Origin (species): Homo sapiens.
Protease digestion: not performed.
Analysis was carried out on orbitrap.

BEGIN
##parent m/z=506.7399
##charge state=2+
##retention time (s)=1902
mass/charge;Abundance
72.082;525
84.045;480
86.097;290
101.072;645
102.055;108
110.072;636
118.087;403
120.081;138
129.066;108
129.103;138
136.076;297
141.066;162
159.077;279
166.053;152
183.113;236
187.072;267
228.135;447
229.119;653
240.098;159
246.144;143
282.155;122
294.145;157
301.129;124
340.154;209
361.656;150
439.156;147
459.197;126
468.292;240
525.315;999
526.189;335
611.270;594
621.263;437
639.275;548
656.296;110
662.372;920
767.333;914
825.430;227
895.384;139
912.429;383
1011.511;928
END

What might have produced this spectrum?
GEDHSIQQV
Est. probability: 99%

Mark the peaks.
- imm V, 72.082
- imm E-H2O, 84.045
- imm L/I, 86.097
- imm Q, 101.072
- imm E, 102.055
- imm H, 110.072
- y1, 118.087
- a2, 159.077
- b2, 187.072
- y2-H2O, 228.135
- y2-NH3, 229.119
- y2, 246.144
- b4, 439.156
- b5, 526.189
- b6-H2O, 621.263
- b6, 639.275
- b7, 767.333
- b8, 895.384

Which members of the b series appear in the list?
b2, b4, b5, b6, b7 and b8.